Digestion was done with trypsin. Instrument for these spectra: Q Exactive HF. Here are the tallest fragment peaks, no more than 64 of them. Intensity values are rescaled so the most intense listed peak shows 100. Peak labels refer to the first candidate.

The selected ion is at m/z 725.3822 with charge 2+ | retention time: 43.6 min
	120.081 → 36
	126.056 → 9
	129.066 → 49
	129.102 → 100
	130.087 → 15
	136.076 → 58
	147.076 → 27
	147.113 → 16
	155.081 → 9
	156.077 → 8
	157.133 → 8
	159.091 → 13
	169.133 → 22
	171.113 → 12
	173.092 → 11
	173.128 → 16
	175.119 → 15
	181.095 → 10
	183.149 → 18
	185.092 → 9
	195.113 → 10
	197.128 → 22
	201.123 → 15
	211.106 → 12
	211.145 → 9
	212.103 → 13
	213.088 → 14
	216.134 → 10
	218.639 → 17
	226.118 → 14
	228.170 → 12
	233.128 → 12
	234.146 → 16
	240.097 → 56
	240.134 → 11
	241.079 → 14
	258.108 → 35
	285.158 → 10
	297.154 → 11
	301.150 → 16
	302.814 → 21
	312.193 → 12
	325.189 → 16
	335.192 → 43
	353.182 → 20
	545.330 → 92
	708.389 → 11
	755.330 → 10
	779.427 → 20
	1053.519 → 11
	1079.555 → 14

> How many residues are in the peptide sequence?
Its length is 13 residues.

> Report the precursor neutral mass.
It is 1448.750 Da, since (m/z − 1.00728) × 2 gives that value.

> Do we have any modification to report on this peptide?
No reportable modification.

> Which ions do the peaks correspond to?
129.102,y1-H2O
130.087,y1-NH3
136.076,imm(Y)
147.113,y1
216.134,y2-H2O
234.146,y2
240.097,b2-H2O
241.079,b2-NH3
258.108,b2
301.150,internal SNV
312.193,internal PIT
335.192,y3
353.182,b3-H2O
545.330,y5
708.389,y6
779.427,y7
1079.555,y10

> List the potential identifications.
EQLSNVAYPITSK
Reliability: 99%

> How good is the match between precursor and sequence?
-0.9 ppm, based on a calculated m/z of 725.3828.